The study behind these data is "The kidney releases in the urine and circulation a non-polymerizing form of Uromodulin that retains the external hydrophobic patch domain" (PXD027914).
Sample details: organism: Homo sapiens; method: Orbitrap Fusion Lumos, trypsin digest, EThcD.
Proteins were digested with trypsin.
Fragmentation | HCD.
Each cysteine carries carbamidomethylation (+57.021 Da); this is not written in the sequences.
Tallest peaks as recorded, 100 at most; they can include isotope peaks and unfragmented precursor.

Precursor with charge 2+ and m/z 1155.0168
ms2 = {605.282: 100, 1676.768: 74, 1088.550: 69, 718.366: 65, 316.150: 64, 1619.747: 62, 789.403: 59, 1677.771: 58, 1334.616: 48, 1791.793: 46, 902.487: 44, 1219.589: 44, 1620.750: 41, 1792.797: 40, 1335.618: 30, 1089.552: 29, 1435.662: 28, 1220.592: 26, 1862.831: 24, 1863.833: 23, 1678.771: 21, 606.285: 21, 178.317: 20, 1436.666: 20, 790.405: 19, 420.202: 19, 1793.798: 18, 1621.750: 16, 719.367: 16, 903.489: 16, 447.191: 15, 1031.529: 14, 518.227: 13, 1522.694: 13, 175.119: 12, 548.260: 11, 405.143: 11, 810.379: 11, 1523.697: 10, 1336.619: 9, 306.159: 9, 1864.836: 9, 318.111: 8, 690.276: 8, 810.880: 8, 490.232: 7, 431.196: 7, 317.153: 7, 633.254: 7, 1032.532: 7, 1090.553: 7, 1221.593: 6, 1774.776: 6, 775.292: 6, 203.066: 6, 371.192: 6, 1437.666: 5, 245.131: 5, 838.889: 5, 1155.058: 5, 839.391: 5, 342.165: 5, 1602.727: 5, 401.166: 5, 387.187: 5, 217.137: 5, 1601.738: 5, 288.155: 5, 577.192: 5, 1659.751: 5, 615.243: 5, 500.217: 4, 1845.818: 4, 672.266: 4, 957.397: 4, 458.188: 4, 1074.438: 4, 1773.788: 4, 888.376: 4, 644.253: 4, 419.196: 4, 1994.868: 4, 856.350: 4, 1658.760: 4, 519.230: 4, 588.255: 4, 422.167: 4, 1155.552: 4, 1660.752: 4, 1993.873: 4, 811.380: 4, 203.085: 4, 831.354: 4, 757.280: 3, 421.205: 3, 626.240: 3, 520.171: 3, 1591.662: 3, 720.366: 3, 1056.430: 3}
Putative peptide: SDIMADGPSTDMGELALGQNMR (almost certain, 99%)
PTMs: none; Formula: C92H153N27O36S3; Theoretical neutral mass: 2308.0134 Da; Precursor error: +2.5 ppm; Share of listed intensity explained: 94%; Backbone bonds with an ion: 20 of 21; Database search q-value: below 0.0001; Stretches of unproven order: S1-D2
Assignments: y1 = 175.12; b2 = 203.07; MA internal = 203.09; IM-CO internal = 217.14; IM internal = 245.13; a3 = 288.16; y2 = 306.16; b3 = 316.15; b3 isotope = 317.15; MAD internal = 318.11; GELA internal = 371.19; PSTD internal = 401.17; TDMG internal = 405.14; a4 = 419.20; y3 = 420.20; y3 isotope = 421.21; DIMA internal = 431.20; b4 = 447.19; a5 = 490.23; b5-H2O = 500.22; b5 = 518.23; b5 isotope = 519.23; y4 = 548.26; y5-NH3 = 588.26; y5 = 605.28; y5 isotope = 606.29; b6-H2O = 615.24; b6 = 633.25; b7-H2O = 672.27; b7 = 690.28; y6 = 718.37; y6 isotope = 719.37; y6 2nd isotope = 720.37; y7 = 789.40; y7 isotope = 790.41; y15++ = 810.38; y15++ isotope = 810.88; y15++ 2nd isotope = 811.38; y16++ = 838.89; y16++ isotope = 839.39; b9-H2O = 856.35; y8 = 902.49; y8 isotope = 903.49; b10-H2O = 957.40; y9 = 1031.53; y9 isotope = 1032.53; y10 = 1088.55; y10 isotope = 1089.55; y10 2nd isotope = 1090.55; y11 = 1219.59; y11 isotope = 1220.59; y11 2nd isotope = 1221.59; y12 = 1334.62; y12 isotope = 1335.62; y12 2nd isotope = 1336.62; y13 = 1435.66; y13 isotope = 1436.67; y13 2nd isotope = 1437.67; y14 = 1522.69; y14 isotope = 1523.70; b16 = 1591.66; y15-H2O = 1601.74; y15 = 1619.75; y15 isotope = 1620.75; y15 2nd isotope = 1621.75; y16-H2O = 1658.76; y16-NH3 = 1659.75; y16-NH3 isotope = 1660.75; y16 = 1676.77; y16 isotope = 1677.77; y16 2nd isotope = 1678.77; y17-H2O = 1773.79; y17-NH3 = 1774.78; y17 = 1791.79; y17 isotope = 1792.80; y17 2nd isotope = 1793.80; y18-NH3 = 1845.82; y18 = 1862.83; y18 isotope = 1863.83; y18 2nd isotope = 1864.84; y19 = 1993.87; y19 isotope = 1994.87